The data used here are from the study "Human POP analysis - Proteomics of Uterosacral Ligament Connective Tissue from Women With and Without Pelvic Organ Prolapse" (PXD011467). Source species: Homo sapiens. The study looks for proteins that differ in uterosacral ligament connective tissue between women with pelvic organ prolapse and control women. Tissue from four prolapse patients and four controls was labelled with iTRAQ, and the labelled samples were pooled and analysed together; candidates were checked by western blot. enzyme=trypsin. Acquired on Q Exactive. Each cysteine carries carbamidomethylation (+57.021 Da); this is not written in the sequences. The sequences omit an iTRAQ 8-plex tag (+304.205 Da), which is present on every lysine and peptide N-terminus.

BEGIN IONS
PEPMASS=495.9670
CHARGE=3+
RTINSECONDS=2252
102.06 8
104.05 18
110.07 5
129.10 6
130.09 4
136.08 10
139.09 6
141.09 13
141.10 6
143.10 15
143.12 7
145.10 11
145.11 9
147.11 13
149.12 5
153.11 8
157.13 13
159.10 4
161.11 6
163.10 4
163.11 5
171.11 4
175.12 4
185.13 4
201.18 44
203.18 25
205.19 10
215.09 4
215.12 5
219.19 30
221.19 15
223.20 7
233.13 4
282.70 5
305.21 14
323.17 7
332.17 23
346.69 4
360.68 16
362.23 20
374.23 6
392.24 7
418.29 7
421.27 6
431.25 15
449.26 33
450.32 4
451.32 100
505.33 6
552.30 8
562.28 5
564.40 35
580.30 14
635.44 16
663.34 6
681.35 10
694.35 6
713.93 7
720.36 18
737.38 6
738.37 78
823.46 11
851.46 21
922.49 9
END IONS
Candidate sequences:
#1 GSMTGLALK, probability 99%
Formula: C51[13C]14H116N16[15N]2O18S
Calculated monoisotopic mass: 1484.8846 Da
Share of listed intensity explained: 54%
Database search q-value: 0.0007
Species: Homo sapiens
Order taken from the database: none
Matched peaks: {"imm(M)": 104.05, "internal-GL-CO": 143.12, "internal-LA-CO": 157.13, "internal-GL": 171.11, "internal-LA": 185.13, "y2 2+": 282.70, "whole tag": 305.21, "b1": 362.23, "a2": 421.27, "b2-H2O": 431.25, "b2": 449.26, "y1": 451.32, "a3": 552.30, "y2": 564.40, "b3": 580.30, "y3": 635.44, "b4-H2O": 663.34, "b4": 681.35, "b5-H2O": 720.36, "b5": 738.37, "a6": 823.46, "b6": 851.46, "b7": 922.49}